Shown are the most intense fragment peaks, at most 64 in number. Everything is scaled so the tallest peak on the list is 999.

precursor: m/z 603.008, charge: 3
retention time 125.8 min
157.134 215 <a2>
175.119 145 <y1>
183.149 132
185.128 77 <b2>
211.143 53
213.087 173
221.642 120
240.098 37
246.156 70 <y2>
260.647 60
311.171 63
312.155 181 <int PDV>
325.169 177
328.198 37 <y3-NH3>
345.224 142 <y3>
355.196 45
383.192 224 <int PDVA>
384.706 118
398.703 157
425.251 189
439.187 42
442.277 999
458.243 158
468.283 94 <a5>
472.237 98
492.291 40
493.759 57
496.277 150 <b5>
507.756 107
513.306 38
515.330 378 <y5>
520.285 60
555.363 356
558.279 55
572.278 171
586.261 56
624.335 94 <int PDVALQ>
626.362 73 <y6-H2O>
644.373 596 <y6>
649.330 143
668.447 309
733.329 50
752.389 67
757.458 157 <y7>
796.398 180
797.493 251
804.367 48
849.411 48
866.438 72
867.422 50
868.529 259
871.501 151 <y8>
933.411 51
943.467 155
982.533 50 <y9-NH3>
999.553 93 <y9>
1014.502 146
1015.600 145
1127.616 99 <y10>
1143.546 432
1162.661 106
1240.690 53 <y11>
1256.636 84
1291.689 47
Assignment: AIPDVALQQNIEGLVAR
ID confidence: confident, 99%
Could also be: none in contention
Mods: none
Chemical formula: C79H135N23O25
Share of listed intensity explained: 33%
Bond coverage: 12 of 16
Measured neutral mass: 1806.002 Da

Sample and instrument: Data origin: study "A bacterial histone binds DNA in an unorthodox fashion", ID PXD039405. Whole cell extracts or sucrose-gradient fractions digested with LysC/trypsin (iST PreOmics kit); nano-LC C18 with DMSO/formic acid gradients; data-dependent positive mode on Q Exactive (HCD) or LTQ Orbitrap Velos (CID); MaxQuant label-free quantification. Experimental condition: organism: Bdellovibrio bacteriovorus; material: cells; extract: whole cell extract; method: Q Exactive, HCD, 120 min gradient. The proteins had been digested by trypsin. Precursors were fragmented using HCD.